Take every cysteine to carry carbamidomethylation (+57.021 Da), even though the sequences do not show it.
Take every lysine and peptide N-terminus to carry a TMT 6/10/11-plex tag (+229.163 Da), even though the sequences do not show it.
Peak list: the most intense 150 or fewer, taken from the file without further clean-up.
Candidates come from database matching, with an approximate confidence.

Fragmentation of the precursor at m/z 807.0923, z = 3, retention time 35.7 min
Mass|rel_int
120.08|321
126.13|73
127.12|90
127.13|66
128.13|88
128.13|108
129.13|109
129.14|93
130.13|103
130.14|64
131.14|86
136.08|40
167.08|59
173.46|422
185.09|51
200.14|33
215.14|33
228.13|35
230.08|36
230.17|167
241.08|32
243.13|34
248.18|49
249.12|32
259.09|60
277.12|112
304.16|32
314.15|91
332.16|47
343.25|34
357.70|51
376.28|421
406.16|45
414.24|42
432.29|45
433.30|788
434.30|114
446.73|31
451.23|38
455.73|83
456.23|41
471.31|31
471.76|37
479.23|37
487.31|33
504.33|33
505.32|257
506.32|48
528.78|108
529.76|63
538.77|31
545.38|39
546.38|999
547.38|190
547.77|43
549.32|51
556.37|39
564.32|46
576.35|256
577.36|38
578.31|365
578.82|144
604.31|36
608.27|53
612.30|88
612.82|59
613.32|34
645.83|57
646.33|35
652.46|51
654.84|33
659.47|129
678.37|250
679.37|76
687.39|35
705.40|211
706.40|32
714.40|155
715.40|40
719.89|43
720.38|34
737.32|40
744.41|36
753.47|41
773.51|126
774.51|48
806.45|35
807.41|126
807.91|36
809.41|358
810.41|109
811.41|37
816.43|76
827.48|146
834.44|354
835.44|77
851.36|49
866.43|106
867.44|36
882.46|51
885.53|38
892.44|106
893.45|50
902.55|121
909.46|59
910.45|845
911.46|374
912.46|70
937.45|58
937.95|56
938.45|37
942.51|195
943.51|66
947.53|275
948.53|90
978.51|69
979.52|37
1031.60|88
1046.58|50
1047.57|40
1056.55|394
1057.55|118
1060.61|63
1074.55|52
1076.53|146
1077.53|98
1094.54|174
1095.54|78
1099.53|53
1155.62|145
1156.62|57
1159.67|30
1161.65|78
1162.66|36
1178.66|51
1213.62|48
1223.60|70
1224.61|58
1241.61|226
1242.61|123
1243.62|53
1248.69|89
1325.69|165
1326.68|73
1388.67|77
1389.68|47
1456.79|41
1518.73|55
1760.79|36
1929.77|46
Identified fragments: 376.28 (y1 +K) | 433.30 (y2 +G) | 546.38 (y3 +L) | 659.47 (y4 +I) | 773.51 (y5 +N) | 902.55 (y6 +E) | 1031.60 (y7 +E) | 1178.66 (y8 +F) | 549.32 (b3 +AFT) | 678.37 (b4 +E) | 809.41 (b5 +M) | 910.45 (b6 +T) | 1094.54 (b8 +PS) | 1241.61 (b9 +F) | 1388.67 (b10 +F) | 885.53 (y6-NH3) | 892.44 (b6-H2O) | 1076.53 (b8-H2O) | 1223.60 (b9-H2O) | 882.46 (a6) | 1213.62 (a9) | 167.08 (internal PS-H2O) | 185.09 (internal PS) | 200.14 (internal NI-CO) | 228.13 (internal NI) | 241.08 (internal EE-H2O) | 249.12 (internal FT) | 259.09 (internal EE) | 277.12 (internal FE) | 314.15 (internal PSF-H2O) | 332.16 (internal PSF) | 406.16 (internal FEE) | 479.23 (internal PSFF) | 608.27 (internal PSFFE) | 737.32 (internal PSFFEE) | 120.08 (Imm-F) | 230.17 (tag ion) | 126.13 (tag reporter) | 127.12 (tag reporter) | 127.13 (tag reporter) | 128.13 (tag reporter) | 128.13 (tag reporter) | 129.13 (tag reporter) | 129.14 (tag reporter) | 130.13 (tag reporter) | 130.14 (tag reporter) | 131.14 (tag reporter) | 434.30 (y2 13C) | 547.38 (y3 13C) | 679.37 (b4 13C) | 774.51 (y5 13C) | 810.41 (b5 13C) | 811.41 (b5 13C2) | 893.45 (b6-H2O 13C) | 911.46 (b6 13C) | 912.46 (b6 13C2) | 1077.53 (b8-H2O 13C) | 1095.54 (b8 13C) | 1224.61 (b9-H2O 13C) | 1242.61 (b9 13C) | 1243.62 (b9 13C2) | 1389.68 (b10 13C)
Likeliest peptide: AFTEMTPSFFEENILGK, high, 99%
Modified residues: only the fixed ones; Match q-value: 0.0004; Taxon: Homo sapiens; Observed mass: 2418.255 Da

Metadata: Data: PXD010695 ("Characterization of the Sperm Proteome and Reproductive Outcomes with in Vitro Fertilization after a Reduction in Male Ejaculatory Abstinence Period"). Source organism: Homo sapiens. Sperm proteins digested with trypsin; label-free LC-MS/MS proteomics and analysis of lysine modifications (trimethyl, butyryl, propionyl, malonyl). Sample conditions: material: sperm from semen; clinical group: normal. The protease here was trypsin. Acquisition details: instrument Orbitrap Fusion, fragmentation HCD.